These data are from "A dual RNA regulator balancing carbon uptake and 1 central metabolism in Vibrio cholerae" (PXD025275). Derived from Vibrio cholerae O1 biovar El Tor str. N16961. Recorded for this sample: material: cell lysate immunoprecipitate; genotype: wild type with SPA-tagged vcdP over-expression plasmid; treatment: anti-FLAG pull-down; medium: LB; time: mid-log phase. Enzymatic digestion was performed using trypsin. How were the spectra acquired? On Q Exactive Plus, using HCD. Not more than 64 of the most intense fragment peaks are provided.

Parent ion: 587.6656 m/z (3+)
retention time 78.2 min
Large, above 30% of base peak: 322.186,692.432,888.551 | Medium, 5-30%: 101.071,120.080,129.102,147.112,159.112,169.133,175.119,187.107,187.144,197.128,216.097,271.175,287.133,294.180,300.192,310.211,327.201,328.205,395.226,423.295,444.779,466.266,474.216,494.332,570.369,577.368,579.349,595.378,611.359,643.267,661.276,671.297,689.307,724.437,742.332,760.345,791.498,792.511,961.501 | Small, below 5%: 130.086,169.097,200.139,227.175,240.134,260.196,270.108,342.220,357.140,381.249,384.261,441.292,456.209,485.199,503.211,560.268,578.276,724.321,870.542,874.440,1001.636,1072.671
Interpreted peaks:
147.112  y1 +K
294.180  y2 +F
395.226  y3 +T
466.266  y4 +A
579.349  y5 +L
692.432  y6 +L
791.498  y7 +V
888.551  y8 +P
444.779  y8++
1001.636  y9 +L
1072.671  y10 +A
187.107  b2 +VS
474.216  b5 +ASE
689.307  b7 +SQ
760.345  b8 +A
129.102  y1-H2O
130.086  y1-NH3
870.542  y8-H2O
169.097  b2-H2O
240.134  b3-H2O
456.209  b5-H2O
671.297  b7-H2O
742.332  b8-H2O
159.112  a2
169.133  internal-PV-CO
197.128  internal-PV
216.097  internal-SQ
227.175  internal-LL
287.133  internal-SQA
310.211  internal-LPV
381.249  internal-ALPV
423.295  internal-LPVL
494.332  internal-PVLLA
595.378  internal-PVLLAT
101.071  Imm-Q
120.080  Imm-F
First choice: VSASESQALPVLLATFK
Estimated confidence: 99%
Molecular formula: C80H133N19O25; Mass error: +1.7 ppm; Intensity explained: 68%; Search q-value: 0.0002; From protein: Acyl protein synthase/acyl-CoA reductase RfbN (VC_0251, Q9KV99); Protein positions: 535-551; Protein's organism: Vibrio cholerae; Measured neutral mass: 1759.975 Da